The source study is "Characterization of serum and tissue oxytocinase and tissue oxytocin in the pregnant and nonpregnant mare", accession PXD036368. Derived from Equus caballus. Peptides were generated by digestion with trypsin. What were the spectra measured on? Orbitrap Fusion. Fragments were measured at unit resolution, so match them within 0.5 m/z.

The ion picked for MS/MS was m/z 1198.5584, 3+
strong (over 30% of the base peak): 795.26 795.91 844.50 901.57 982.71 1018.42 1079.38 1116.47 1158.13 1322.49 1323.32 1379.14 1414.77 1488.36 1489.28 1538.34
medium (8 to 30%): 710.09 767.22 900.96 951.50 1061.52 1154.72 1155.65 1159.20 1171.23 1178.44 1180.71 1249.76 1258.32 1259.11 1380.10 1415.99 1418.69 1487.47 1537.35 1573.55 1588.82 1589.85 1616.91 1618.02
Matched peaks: 710.09: y12^2; 767.22: b7; 844.50: y15^2; 900.96: y16^2; 951.50: b9; 982.71: y17^2; 1018.42: y18^2; 1061.52: b10-H2O; 1079.38: b10; 1158.13: y20^2; 1258.32: y22^2; 1322.49: y23^2; 1379.14: y24^2; 1418.69: y12; 1487.47: y26^2; 1537.35: y27^2; 1588.82: y14; 1589.85: y14 iso1
Matches:
1. FQSSAVM(+15.99)ALQEAC(+47.98)EAYLVGLFEDTNLC(+57.02)AIHAK | 40%
Measured neutral mass: 3592.653 Da